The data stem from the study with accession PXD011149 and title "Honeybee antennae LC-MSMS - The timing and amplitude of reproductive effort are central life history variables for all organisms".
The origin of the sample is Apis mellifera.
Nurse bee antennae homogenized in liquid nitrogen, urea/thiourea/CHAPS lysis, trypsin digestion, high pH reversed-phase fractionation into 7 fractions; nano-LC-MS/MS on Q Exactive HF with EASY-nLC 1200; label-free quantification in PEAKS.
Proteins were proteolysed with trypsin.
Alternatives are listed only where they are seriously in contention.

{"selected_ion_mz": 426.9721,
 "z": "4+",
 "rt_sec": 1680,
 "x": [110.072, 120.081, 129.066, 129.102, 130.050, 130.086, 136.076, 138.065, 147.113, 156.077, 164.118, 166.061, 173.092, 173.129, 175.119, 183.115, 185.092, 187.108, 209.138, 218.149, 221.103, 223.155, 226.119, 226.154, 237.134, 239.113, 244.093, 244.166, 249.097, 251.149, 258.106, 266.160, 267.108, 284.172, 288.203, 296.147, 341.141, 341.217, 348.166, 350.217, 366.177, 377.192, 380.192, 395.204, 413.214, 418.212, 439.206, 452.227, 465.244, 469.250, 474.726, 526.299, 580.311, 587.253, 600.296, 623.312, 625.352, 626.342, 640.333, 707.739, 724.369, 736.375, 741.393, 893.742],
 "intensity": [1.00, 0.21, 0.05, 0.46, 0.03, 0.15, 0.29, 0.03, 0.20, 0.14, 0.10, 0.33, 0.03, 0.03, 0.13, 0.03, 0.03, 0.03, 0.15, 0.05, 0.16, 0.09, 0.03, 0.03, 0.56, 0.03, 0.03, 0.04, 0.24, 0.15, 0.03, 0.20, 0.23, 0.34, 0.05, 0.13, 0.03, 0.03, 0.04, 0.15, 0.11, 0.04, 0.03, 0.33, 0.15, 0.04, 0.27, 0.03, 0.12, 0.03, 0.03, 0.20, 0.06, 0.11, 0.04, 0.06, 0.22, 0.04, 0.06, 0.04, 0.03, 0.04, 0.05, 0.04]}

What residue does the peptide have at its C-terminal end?
It is lysine (K).

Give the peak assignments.
147.113 [y1], 284.172 [y2], 413.214 [y3], 526.299 [y4], 640.333 [y5], 741.393 [y6], 237.134 [b2], 350.217 [b3], 465.244 [b4], 129.102 [y1-H2O], 130.086 [y1-NH3], 266.160 [y2-H2O], 395.204 [y3-H2O], 623.312 [y5-NH3], 724.369 [y6-NH3], 209.138 [a2], 223.155 [internal HL-CO], 239.113 [internal EH-CO], 244.093 [internal NE], 249.097 [internal EH-H2O], 251.149 [internal HL], 258.106 [internal EQ], 267.108 [internal EH], 366.177 [internal HLD], 380.192 [internal IEH], 110.072 [imm(H)]

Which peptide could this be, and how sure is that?
VHLDKNEQTNIEHK
Assignment confidence: almost certain

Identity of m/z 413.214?
Peak m/z 413.214 -> y3: the last 3 residues (EHK), charge 1+.

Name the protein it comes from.
40S ribosomal protein S7 (552564, A0A7M7RB16), residues 176 to 189.